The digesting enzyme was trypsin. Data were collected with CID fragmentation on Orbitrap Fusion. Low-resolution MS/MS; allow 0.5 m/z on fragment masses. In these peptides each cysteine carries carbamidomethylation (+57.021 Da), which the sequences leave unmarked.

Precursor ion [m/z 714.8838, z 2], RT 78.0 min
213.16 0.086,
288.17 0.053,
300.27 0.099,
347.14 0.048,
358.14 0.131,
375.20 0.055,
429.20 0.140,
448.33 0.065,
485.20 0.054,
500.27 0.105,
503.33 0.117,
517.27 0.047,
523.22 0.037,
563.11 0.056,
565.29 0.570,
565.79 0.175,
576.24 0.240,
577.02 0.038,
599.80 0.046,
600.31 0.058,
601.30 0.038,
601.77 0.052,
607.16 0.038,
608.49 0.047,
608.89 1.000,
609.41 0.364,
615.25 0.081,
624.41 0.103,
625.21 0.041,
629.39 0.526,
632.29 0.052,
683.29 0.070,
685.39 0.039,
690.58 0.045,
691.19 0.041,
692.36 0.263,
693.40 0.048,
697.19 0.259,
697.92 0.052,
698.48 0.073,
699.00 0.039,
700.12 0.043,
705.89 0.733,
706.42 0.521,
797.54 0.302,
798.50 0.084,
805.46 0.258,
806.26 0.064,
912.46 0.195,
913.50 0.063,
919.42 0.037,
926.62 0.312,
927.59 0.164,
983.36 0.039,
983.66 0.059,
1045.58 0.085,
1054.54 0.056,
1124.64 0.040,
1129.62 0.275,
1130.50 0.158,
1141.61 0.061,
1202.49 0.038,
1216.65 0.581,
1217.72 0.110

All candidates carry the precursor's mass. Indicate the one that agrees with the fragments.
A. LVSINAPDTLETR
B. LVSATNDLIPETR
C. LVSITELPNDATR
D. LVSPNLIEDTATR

Selected: D, LVSPNLIEDTATR. For the b and y ions, the match counts are 6 for A, 8 for B, 8 for C and 13 for D.

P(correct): 99%
Interpreted peaks:
| m/z | ion |
|---|---|
| 213.16 | b(2) |
| 300.27 | b(3) |
| 347.14 | y(3) |
| 448.33 | y(4) |
| 565.29 | y(10)^2+ |
| 608.89 | y(11)^2+ |
| 624.41 | b(6) |
| 625.21 | b(6) isotope |
| 692.36 | y(6) |
| 693.40 | y(6) isotope |
| 705.89 | prec-H2O^2+ |
| 805.46 | y(7) |
| 806.26 | y(7) isotope |
| 1129.62 | y(10) |
| 1130.50 | y(10) isotope |
| 1216.65 | y(11) |
| 1217.72 | y(11) isotope |